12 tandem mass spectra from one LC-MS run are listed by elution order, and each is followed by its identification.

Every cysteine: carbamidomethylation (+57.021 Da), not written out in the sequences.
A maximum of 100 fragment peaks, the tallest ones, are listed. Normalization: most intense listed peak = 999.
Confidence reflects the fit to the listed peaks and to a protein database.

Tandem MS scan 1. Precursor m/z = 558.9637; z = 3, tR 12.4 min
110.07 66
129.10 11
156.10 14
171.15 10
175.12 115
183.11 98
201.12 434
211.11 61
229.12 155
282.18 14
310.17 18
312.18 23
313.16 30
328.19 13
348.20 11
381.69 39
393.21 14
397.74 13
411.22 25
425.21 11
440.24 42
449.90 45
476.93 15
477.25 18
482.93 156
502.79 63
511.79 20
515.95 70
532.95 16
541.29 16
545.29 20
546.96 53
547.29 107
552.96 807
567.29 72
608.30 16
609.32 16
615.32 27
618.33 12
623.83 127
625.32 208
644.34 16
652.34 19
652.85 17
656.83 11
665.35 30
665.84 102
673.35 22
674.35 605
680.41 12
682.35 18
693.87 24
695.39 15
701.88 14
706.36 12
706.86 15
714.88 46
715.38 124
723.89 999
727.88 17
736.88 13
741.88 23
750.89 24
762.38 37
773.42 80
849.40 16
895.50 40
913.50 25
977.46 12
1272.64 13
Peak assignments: [(175.12, "y1 +R"), (312.18, "y2 +H"), (440.24, "y3 +Q"), (625.32, "y5 +GQ"), (313.16, "y5^2"), (762.38, "y6 +H"), (381.69, "y6^2"), (849.40, "y7 +S"), (425.21, "y7^2"), (977.46, "y8 +Q"), (567.29, "y9^2 +R"), (623.83, "y10^2 +L"), (674.35, "y11^2 +T"), (449.90, "y11^3"), (723.89, "y12^2 +V"), (482.93, "y12^3"), (773.42, "y13^2 +V"), (515.95, "y13^3"), (229.12, "b2 +EV"), (328.19, "b3 +V"), (913.50, "b8"), (618.33, "b11^2 +HGQ"), (682.35, "b12^2 +Q"), (750.89, "b13^2 +H"), (615.32, "y10-NH3^2"), (665.35, "y11-H2O^2"), (665.84, "y11-NH3^2"), (714.88, "y12-H2O^2"), (715.38, "y12-NH3^2"), (211.11, "b2-H2O"), (310.17, "b3-H2O"), (411.22, "b4-H2O"), (680.41, "b6-H2O"), (895.50, "b8-H2O"), (545.29, "b10-H2O^2"), (609.32, "b11-H2O^2"), (673.35, "b12-H2O^2"), (741.88, "b13-H2O^2"), (201.12, "a2"), (552.96, "precursor-H2O^3"), (110.07, "immonium H")]
Top hit: EVVTLRQSHGQQHR, 99%
Precursor mass error: -1.0 ppm

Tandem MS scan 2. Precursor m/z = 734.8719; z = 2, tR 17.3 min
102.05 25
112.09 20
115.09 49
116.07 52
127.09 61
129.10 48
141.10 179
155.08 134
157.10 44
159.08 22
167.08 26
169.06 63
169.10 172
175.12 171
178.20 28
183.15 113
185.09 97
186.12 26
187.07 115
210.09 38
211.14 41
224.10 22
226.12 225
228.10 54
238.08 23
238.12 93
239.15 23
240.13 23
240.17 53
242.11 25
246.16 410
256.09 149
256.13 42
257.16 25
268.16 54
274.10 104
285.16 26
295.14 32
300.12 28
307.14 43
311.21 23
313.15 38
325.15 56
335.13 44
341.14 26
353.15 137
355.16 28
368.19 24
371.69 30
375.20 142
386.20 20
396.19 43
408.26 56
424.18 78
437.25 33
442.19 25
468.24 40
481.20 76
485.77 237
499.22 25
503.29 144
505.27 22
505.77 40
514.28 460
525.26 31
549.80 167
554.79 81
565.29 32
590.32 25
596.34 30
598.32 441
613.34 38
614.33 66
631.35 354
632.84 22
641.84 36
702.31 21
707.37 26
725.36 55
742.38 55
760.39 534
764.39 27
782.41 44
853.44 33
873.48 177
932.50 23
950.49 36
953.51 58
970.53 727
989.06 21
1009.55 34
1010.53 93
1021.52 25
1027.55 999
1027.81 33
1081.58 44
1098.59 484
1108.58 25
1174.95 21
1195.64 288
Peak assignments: [(175.12, "y1 +R"), (246.16, "y2 +A"), (375.20, "y3 +E"), (503.29, "y4 +K"), (631.35, "y5 +Q"), (760.39, "y6 +E"), (873.48, "y7 +I"), (970.53, "y8 +P"), (485.77, "y8^2"), (1027.55, "y9 +G"), (514.28, "y9^2"), (1098.59, "y10 +A"), (549.80, "y10^2"), (1195.64, "y11 +P"), (598.32, "y11^2"), (641.84, "y12^2 +S"), (187.07, "b2 +EG"), (274.10, "b3 +S"), (499.22, "b6 +PAG"), (613.34, "y5-H2O"), (614.33, "y5-NH3"), (742.38, "y6-H2O"), (953.51, "y8-NH3"), (1009.55, "y9-H2O"), (1010.53, "y9-NH3"), (505.27, "y9-H2O^2"), (632.84, "y12-H2O^2"), (169.06, "b2-H2O"), (256.09, "b3-H2O"), (353.15, "b4-H2O"), (424.18, "b5-H2O"), (481.20, "b6-H2O"), (102.05, "a1"), (159.08, "a2"), (127.09, "internal GP-CO"), (141.10, "internal PA-CO"), (155.08, "internal GP"), (157.10, "internal SP-CO"), (167.08, "internal SP-H2O"), (169.10, "internal PA"), (183.15, "internal PI-CO"), (185.09, "internal SP"), (211.14, "internal PI"), (224.10, "internal GSP-H2O"), (226.12, "internal PAG"), (238.12, "internal SPA-H2O"), (242.11, "internal GSP"), (256.13, "internal SPA"), (257.16, "internal QK"), (268.16, "internal GPI"), (313.15, "internal GSPA"), (368.19, "internal EQK-H2O"), (386.20, "internal EQK"), (468.24, "internal PIEQ"), (596.34, "internal PIEQK"), (112.09, "immonium R-NH3")]
Top hit: EGSPAGPIEQKEAR, 99%
Precursor mass error: -1.7 ppm

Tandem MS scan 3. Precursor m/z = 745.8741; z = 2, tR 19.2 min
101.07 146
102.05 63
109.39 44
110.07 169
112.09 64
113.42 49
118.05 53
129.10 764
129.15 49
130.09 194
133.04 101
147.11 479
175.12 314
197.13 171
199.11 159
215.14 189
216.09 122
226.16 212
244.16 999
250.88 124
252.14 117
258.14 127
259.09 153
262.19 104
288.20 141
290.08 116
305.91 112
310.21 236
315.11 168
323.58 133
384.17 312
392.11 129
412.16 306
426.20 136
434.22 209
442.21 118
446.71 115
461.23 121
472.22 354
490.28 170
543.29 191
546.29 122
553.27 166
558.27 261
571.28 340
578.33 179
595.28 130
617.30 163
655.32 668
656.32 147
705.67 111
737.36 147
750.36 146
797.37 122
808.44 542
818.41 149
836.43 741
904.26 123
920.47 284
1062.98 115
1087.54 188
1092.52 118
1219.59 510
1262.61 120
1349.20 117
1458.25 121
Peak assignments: [(147.11, "y1 +K"), (244.16, "y2 +P"), (558.27, "y5 +PGC"), (655.32, "y6 +P"), (920.47, "y9 +PPA"), (259.09, "b2 +EE"), (472.22, "b4 +GR"), (571.28, "b5 +V"), (836.43, "b8 +PPA"), (1087.54, "b11 +PPG"), (129.10, "y1-H2O"), (130.09, "y1-NH3"), (226.16, "y2-H2O"), (553.27, "b5-H2O"), (818.41, "b8-H2O"), (102.05, "a1"), (543.29, "a5"), (808.44, "a8"), (737.36, "precursor-NH3^2"), (252.14, "internal PPG"), (315.11, "internal PGC"), (412.16, "internal PPGC"), (112.09, "immonium R-NH3"), (133.04, "immonium C(cam)")]
Top hit: EEGRVPPAPPGCPK, 99%
Precursor mass error: -0.7 ppm

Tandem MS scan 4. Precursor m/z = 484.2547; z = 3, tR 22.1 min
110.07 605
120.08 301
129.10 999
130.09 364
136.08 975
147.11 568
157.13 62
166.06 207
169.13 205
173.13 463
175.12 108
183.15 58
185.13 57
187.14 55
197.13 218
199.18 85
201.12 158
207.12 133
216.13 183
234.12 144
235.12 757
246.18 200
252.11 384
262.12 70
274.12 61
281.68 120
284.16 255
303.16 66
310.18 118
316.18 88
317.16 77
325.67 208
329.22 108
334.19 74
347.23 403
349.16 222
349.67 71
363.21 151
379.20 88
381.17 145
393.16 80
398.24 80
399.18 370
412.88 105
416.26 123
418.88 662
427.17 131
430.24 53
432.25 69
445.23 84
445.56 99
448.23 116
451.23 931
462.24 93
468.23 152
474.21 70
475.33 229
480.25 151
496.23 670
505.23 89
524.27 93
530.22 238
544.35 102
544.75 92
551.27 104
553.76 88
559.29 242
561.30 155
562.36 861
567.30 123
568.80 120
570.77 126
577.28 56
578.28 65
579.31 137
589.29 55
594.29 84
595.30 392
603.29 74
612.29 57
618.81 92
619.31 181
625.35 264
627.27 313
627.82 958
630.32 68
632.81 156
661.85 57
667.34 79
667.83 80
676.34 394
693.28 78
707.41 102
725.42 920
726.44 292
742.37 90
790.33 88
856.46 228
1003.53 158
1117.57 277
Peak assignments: [(147.11, "y1 +K"), (246.18, "y2 +V"), (347.23, "y3 +T"), (475.33, "y4 +K"), (562.36, "y5 +S"), (281.68, "y5^2"), (725.42, "y6 +Y"), (363.21, "y6^2"), (856.46, "y7 +M"), (1003.53, "y8 +F"), (1117.57, "y9 +N"), (559.29, "y9^2"), (627.82, "y10^2 +H"), (418.88, "y10^3"), (676.34, "y11^2 +P"), (451.23, "y11^3"), (197.13, "b2 +VP"), (334.19, "b3 +H"), (448.23, "b4 +N"), (595.30, "b5 +F"), (603.29, "b10^2"), (129.10, "y1-H2O"), (130.09, "y1-NH3"), (329.22, "y3-H2O"), (544.35, "y5-H2O"), (707.41, "y6-H2O"), (618.81, "y10-H2O^2"), (619.31, "y10-NH3^2"), (667.34, "y11-H2O^2"), (667.83, "y11-NH3^2"), (316.18, "b3-H2O"), (577.28, "b5-H2O"), (594.29, "b10-H2O^2"), (169.13, "a2"), (567.30, "a5"), (173.13, "internal TV-CO"), (201.12, "internal TV"), (207.12, "internal PH-CO"), (216.13, "internal SK"), (234.12, "internal NF-CO"), (235.12, "internal PH"), (252.11, "internal HN"), (262.12, "internal NF"), (349.16, "internal PHN"), (379.20, "internal YSK"), (393.16, "internal NFM"), (399.18, "internal HNF"), (480.25, "internal YSKT"), (496.23, "internal PHNF"), (530.22, "internal HNFM"), (627.27, "internal PHNFM"), (110.07, "immonium H"), (120.08, "immonium F"), (136.08, "immonium Y")]
Top hit: VPHNFMYSKTVK, 99%
Precursor mass error: -1.1 ppm

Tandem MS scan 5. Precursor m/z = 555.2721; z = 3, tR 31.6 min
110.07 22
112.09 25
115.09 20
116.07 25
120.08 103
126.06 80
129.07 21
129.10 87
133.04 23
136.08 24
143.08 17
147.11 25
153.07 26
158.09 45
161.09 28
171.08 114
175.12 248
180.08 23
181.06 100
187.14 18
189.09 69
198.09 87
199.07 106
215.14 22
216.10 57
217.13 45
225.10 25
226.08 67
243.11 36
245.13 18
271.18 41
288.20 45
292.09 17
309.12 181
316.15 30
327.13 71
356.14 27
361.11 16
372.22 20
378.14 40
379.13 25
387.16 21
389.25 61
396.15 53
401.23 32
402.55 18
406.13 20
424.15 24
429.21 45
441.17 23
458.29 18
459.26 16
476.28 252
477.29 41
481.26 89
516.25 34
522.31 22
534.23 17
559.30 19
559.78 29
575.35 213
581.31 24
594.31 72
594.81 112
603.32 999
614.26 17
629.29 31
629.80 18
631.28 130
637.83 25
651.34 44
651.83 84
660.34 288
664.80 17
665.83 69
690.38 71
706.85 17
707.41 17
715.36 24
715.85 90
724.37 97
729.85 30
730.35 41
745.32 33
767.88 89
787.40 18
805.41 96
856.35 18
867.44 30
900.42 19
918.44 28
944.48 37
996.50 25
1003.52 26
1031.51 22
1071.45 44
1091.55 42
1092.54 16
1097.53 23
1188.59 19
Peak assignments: [(175.12, "y1 +R"), (288.20, "y2 +L"), (389.25, "y3 +T"), (476.28, "y4 +S"), (575.35, "y5 +V"), (690.38, "y6 +D"), (805.41, "y7 +D"), (481.26, "y8^2 +R"), (603.32, "y10^2 +PF"), (660.34, "y11^2 +N"), (724.37, "y12^2 +Q"), (767.88, "y13^2 +S"), (158.09, "y1-NH3"), (271.18, "y2-NH3"), (372.22, "y3-NH3"), (459.26, "y4-NH3"), (787.40, "y7-H2O"), (944.48, "y8-NH3"), (1091.55, "y9-NH3"), (1188.59, "y10-NH3"), (594.31, "y10-H2O^2"), (594.81, "y10-NH3^2"), (651.34, "y11-H2O^2"), (651.83, "y11-NH3^2"), (715.36, "y12-H2O^2"), (715.85, "y12-NH3^2"), (199.07, "b2-H2O"), (327.13, "b3-H2O"), (441.17, "b4-H2O"), (1071.45, "b9-H2O"), (189.09, "a2"), (198.09, "internal SQ-H2O"), (216.10, "internal SQ"), (217.13, "internal PF-CO"), (243.11, "internal QN"), (245.13, "internal PF"), (387.16, "internal RDD"), (401.23, "internal PFR"), (516.25, "internal PFRD"), (534.23, "internal FRDD"), (631.28, "internal PFRDD"), (730.35, "internal PFRDDV"), (112.09, "immonium R-NH3"), (120.08, "immonium F")]
Top hit: ESQNPFRDDVSTLR, 99%
Precursor mass error: -1.0 ppm

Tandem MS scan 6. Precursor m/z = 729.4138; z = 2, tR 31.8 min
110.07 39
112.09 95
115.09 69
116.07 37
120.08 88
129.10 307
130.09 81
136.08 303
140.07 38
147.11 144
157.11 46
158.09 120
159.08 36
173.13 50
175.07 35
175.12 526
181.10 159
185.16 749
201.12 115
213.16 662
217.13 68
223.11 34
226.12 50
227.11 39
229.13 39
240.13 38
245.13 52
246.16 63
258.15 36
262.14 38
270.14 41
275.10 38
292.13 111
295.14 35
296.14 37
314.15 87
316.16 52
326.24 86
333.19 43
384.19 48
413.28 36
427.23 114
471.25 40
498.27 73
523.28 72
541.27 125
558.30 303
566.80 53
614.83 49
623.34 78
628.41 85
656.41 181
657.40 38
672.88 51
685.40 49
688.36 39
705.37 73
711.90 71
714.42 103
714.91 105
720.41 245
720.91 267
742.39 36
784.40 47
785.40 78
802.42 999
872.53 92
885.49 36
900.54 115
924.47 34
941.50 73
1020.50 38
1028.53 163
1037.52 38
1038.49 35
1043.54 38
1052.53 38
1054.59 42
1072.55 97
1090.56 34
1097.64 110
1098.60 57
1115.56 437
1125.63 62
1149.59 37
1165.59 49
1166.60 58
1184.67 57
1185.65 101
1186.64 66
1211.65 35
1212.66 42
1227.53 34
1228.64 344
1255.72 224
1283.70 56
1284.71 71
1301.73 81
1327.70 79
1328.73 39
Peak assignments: [(175.12, "y1 +R"), (246.16, "y2 +A"), (333.19, "y3 +S"), (558.30, "y6 +PGA"), (705.37, "y7 +F"), (802.42, "y8 +P"), (523.28, "y10^2 +SR"), (566.80, "y11^2 +S"), (623.34, "y12^2 +L"), (672.88, "y13^2 +V"), (213.16, "b2 +LV"), (326.24, "b3 +L"), (413.28, "b4 +S"), (656.41, "b6 +SR"), (900.54, "b8 +PF"), (1054.59, "b10 +PG"), (1125.63, "b11 +A"), (1212.66, "b12 +S"), (1283.70, "b13 +A"), (157.11, "y1-H2O"), (158.09, "y1-NH3"), (229.13, "y2-NH3"), (316.16, "y3-NH3"), (541.27, "y6-NH3"), (784.40, "y8-H2O"), (785.40, "y8-NH3"), (941.50, "y9-NH3"), (471.25, "y9-NH3^2"), (1028.53, "y10-NH3"), (1115.56, "y11-NH3"), (1228.64, "y12-NH3"), (614.83, "y12-NH3^2"), (1327.70, "y13-NH3"), (185.16, "a2"), (628.41, "a6"), (872.53, "a8"), (1097.64, "a11"), (1184.67, "a12"), (1255.72, "a13"), (720.41, "precursor-H2O^2"), (720.91, "precursor-NH3^2"), (159.08, "internal AS"), (173.13, "internal LS-CO"), (175.07, "internal SS"), (201.12, "internal LS"), (217.13, "internal PF-CO"), (226.12, "internal PGA"), (245.13, "internal PF"), (384.19, "internal PGASA"), (112.09, "immonium R-NH3"), (120.08, "immonium F"), (1284.71, "b13 M+1")]
Top hit: LVLSSRPFPGASAR, 99%
Precursor mass error: -1.4 ppm

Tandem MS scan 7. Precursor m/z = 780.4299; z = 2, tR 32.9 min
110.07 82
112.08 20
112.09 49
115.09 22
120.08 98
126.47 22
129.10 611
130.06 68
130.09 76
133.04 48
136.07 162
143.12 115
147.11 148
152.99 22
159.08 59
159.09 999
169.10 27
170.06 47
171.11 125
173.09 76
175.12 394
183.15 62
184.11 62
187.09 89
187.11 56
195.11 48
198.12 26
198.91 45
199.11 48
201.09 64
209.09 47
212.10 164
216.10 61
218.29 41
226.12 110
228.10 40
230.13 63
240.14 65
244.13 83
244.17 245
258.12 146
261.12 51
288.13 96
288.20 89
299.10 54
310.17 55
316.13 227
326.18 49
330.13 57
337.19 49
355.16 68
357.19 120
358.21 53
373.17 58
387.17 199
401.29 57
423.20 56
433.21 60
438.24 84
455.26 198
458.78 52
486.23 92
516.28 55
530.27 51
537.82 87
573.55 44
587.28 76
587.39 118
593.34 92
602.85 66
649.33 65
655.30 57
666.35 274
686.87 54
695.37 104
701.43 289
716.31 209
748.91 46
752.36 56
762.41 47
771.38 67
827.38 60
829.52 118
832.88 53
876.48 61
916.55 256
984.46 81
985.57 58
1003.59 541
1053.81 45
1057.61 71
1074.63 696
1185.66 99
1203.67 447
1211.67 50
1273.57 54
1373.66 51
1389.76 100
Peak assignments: [(175.12, "y1 +R"), (288.20, "y2 +L"), (401.29, "y3 +L"), (587.39, "y5 +SV"), (701.43, "y6 +N"), (829.52, "y7 +K"), (916.55, "y8 +S"), (458.78, "y8^2"), (1003.59, "y9 +S"), (1074.63, "y10 +A"), (537.82, "y10^2"), (1203.67, "y11 +E"), (1389.76, "y12 +W"), (695.37, "y12^2"), (171.11, "b2 +VA"), (357.19, "b3 +W"), (486.23, "b4 +E"), (985.57, "y9-H2O"), (1057.61, "y10-NH3"), (1185.66, "y11-H2O"), (593.34, "y11-H2O^2"), (686.87, "y12-NH3^2"), (143.12, "a2"), (159.08, "internal AS"), (169.10, "internal SV-H2O"), (173.09, "internal EA-CO"), (187.11, "internal SV"), (201.09, "internal EA"), (230.13, "internal AW-CO"), (258.12, "internal AW"), (288.13, "internal WE-CO"), (316.13, "internal WE"), (387.17, "internal AWE"), (112.09, "immonium R-NH3"), (159.09, "immonium W")]
Top hit: VAWEASSKNSVLLR, 99%
Precursor mass error: -1.0 ppm

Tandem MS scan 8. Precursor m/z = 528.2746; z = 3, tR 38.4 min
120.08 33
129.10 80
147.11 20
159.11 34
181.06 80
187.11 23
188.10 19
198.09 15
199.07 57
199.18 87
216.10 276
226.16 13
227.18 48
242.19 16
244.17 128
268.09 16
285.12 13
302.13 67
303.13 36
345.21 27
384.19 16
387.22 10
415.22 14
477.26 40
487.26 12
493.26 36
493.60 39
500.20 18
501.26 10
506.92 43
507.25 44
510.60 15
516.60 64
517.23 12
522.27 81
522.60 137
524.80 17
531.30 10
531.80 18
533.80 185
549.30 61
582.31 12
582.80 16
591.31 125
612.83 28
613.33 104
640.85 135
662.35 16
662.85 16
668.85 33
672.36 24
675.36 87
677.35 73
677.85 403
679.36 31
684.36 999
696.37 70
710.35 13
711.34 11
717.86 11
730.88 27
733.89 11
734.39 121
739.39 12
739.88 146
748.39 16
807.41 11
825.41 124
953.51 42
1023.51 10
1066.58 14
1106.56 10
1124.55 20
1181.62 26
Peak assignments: [(147.11, "y1 +K"), (244.17, "y2 +P"), (345.21, "y3 +T"), (549.30, "y5 +GF"), (696.37, "y6 +F"), (825.41, "y7 +E"), (953.51, "y8 +K"), (477.26, "y8^2"), (1066.58, "y9 +L"), (533.80, "y9^2"), (1181.62, "y10 +D"), (591.31, "y10^2"), (640.85, "y11^2 +V"), (684.36, "y12^2 +S"), (748.39, "y13^2 +Q"), (216.10, "b2 +SQ"), (303.13, "b3 +S"), (517.23, "b5 +VD"), (129.10, "y1-H2O"), (226.16, "y2-H2O"), (531.30, "y5-H2O"), (524.80, "y9-H2O^2"), (582.31, "y10-H2O^2"), (582.80, "y10-NH3^2"), (675.36, "y12-H2O^2"), (739.39, "y13-H2O^2"), (739.88, "y13-NH3^2"), (198.09, "b2-H2O"), (199.07, "b2-NH3"), (285.12, "b3-H2O"), (384.19, "b4-H2O"), (500.20, "b5-NH3"), (188.10, "a2"), (522.27, "precursor-H2O^3"), (522.60, "precursor-NH3^3"), (159.11, "internal SV-CO"), (187.11, "internal SV"), (242.19, "internal LK"), (302.13, "internal SVD"), (415.22, "internal SVDL"), (120.08, "immonium F")]
Top hit: SQSVDLKEFGFTPK, 99%
Precursor mass error: -1.2 ppm

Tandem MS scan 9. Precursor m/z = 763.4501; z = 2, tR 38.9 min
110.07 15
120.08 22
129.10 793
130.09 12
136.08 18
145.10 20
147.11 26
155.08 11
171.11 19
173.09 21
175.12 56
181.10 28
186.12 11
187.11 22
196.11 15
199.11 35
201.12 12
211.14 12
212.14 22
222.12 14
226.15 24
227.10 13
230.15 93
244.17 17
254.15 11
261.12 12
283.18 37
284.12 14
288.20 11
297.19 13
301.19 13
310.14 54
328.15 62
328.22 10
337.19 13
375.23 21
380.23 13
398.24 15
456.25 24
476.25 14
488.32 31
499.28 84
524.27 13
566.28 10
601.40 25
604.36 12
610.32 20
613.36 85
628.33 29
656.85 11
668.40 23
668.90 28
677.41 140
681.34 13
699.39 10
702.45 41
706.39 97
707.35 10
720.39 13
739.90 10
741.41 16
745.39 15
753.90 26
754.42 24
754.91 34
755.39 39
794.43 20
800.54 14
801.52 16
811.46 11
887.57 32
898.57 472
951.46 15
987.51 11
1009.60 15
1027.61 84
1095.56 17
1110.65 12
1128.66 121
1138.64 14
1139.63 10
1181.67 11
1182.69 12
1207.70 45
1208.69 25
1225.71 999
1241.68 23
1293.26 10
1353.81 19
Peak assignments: [(175.12, "y1 +R"), (288.20, "y2 +L"), (375.23, "y3 +S"), (488.32, "y4 +L"), (601.40, "y5 +I"), (702.45, "y6 +T"), (801.52, "y7 +V"), (898.57, "y8 +P"), (1027.61, "y9 +E"), (1128.66, "y10 +T"), (1225.71, "y11 +P"), (613.36, "y11^2"), (1353.81, "y12 +K"), (677.41, "y12^2"), (173.09, "b2 +AT"), (301.19, "b3 +K"), (398.24, "b4 +P"), (499.28, "b5 +T"), (628.33, "b6 +E"), (1009.60, "y9-H2O"), (1110.65, "y10-H2O"), (1207.70, "y11-H2O"), (1208.69, "y11-NH3"), (604.36, "y11-H2O^2"), (668.40, "y12-H2O^2"), (668.90, "y12-NH3^2"), (155.08, "b2-H2O"), (283.18, "b3-H2O"), (380.23, "b4-H2O"), (610.32, "b6-H2O"), (145.10, "a2"), (171.11, "internal PT-CO"), (181.10, "internal PT-H2O"), (199.11, "internal PT"), (201.12, "internal VT"), (212.14, "internal TK-H2O"), (226.15, "internal KP"), (227.10, "internal EP"), (230.15, "internal TK"), (310.14, "internal PTE-H2O"), (328.15, "internal PTE"), (456.25, "internal KPTE"), (524.27, "internal PTEPV")]
Top hit: ATKPTEPVTILSLR, 99%
Precursor mass error: -1.2 ppm

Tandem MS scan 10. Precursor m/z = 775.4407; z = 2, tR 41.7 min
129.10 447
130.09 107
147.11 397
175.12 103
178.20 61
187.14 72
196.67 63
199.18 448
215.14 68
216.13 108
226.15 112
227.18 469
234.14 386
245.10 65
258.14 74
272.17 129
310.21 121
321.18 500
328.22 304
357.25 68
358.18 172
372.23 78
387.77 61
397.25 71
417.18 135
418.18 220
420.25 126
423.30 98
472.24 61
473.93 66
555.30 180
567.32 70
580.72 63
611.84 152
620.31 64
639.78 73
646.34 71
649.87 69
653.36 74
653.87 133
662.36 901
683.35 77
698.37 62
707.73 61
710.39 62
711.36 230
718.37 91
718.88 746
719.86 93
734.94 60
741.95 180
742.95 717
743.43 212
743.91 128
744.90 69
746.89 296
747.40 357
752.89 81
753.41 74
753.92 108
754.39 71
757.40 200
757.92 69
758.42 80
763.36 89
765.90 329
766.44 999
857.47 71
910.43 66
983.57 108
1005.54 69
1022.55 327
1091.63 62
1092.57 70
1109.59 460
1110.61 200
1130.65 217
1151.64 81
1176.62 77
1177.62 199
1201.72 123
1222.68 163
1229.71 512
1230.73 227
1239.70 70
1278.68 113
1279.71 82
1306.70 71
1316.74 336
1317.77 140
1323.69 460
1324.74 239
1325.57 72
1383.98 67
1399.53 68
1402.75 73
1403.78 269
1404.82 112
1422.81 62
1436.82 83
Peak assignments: [(147.11, "y1 +K"), (234.14, "y2 +S"), (321.18, "y3 +S"), (420.25, "y4 +V"), (567.32, "y5 +F"), (1022.55, "y9"), (1109.59, "y10 +S"), (555.30, "y10^2"), (1222.68, "y11 +I"), (611.84, "y11^2"), (1323.69, "y12 +T"), (662.36, "y12^2"), (227.18, "b2 +IL"), (328.22, "b3 +T"), (983.57, "b9"), (1130.65, "b10 +F"), (1229.71, "b11 +V"), (1316.74, "b12 +S"), (1403.78, "b13 +S"), (129.10, "y1-H2O"), (130.09, "y1-NH3"), (216.13, "y2-H2O"), (1092.57, "y10-NH3"), (1306.70, "y12-NH3"), (653.36, "y12-H2O^2"), (710.39, "y13-NH3^2"), (310.21, "b3-H2O"), (423.30, "b4-H2O"), (649.87, "b12-H2O^2"), (199.18, "a2"), (1201.72, "a11"), (766.44, "precursor-H2O^2"), (187.14, "internal LT-CO"), (215.14, "internal LT")]
Top hit: ILTISPRAMFVSSK, 99%
Precursor mass error: -1.9 ppm

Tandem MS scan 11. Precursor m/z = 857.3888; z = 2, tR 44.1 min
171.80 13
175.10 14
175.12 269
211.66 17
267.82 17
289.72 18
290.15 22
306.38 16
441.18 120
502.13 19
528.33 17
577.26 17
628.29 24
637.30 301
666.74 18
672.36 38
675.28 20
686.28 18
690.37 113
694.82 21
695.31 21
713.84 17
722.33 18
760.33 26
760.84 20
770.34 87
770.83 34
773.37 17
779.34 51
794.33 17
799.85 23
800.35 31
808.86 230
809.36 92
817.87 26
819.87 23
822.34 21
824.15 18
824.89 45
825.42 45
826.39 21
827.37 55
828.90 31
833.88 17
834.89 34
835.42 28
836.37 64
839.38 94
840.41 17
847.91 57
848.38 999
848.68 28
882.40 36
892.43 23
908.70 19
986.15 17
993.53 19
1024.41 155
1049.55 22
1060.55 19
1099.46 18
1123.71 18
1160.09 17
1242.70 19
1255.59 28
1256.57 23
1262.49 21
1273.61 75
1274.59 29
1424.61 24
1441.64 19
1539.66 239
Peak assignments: [(175.12, "y1 +R"), (290.15, "y2 +D"), (690.37, "y5 +LMR"), (892.43, "y7 +SD"), (1273.61, "y10 +YAF"), (637.30, "y10^2"), (694.82, "y11^2 +D"), (760.33, "y12^2 +M"), (808.86, "y13^2 +P"), (441.18, "b4"), (675.28, "b6 +YA"), (822.34, "b7 +F"), (1024.41, "b9 +SD"), (1424.61, "b12 +LMR"), (1539.66, "b13 +D"), (770.34, "b13^2"), (672.36, "y5-H2O"), (1255.59, "y10-H2O"), (1256.57, "y10-NH3"), (628.29, "y10-H2O^2"), (799.85, "y13-H2O^2"), (800.35, "y13-NH3^2"), (848.38, "precursor-H2O^2"), (695.31, "y11^2 M+1")]
Top hit: PPMDYAFSDLMRDR, 99%
Precursor mass error: -1.2 ppm

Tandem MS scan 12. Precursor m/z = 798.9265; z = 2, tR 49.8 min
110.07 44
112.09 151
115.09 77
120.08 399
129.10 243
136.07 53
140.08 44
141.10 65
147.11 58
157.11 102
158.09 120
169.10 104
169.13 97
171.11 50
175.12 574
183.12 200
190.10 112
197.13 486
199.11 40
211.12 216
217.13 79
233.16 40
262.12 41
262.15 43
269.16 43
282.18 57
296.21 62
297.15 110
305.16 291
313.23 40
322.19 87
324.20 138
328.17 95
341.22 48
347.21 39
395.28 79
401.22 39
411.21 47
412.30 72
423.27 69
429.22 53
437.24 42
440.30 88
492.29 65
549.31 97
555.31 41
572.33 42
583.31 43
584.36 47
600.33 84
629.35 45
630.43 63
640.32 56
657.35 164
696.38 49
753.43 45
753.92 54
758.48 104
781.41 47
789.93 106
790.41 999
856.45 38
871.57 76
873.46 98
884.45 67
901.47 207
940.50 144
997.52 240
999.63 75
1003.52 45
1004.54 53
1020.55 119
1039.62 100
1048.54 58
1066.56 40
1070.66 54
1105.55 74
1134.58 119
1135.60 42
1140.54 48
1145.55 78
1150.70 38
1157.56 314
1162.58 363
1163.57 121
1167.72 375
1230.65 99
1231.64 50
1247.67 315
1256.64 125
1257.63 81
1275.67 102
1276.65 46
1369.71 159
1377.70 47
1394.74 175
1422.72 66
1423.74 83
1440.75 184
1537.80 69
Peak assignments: [(175.12, "y1 +R"), (322.19, "y2 +F"), (492.29, "y4 +GI"), (549.31, "y5 +G"), (696.38, "y6 +F"), (940.50, "y8 +PF"), (997.52, "y9 +G"), (1157.56, "y10 +C"), (1369.71, "y12 +LV"), (1440.75, "y13 +A"), (341.22, "b3 +RAL"), (440.30, "b4 +V"), (600.33, "b5 +C"), (657.35, "b6 +G"), (901.47, "b8 +PF"), (1048.54, "b9 +F"), (1105.55, "b10 +G"), (1162.58, "b11 +G"), (1275.67, "b12 +I"), (157.11, "y1-H2O"), (158.09, "y1-NH3"), (305.16, "y2-NH3"), (1140.54, "y10-NH3"), (211.12, "b2-NH3"), (324.20, "b3-NH3"), (423.27, "b4-NH3"), (640.32, "b6-NH3"), (884.45, "b8-NH3"), (1145.55, "b11-NH3"), (313.23, "a3"), (412.30, "a4"), (572.33, "a5"), (629.35, "a6"), (1020.55, "a9"), (1247.67, "a12"), (790.41, "precursor-NH3^2"), (171.11, "internal GI"), (262.12, "internal FGG"), (112.09, "immonium R-NH3"), (120.08, "immonium F")]
Top hit: RALVCGPFFGGIFR, 99%
Precursor mass error: -0.7 ppm

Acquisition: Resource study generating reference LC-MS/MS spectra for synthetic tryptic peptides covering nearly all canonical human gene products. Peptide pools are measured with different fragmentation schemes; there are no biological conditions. Sample details: run type: standard. Fragmentation was carried out by HCD. Source: synthetic peptides.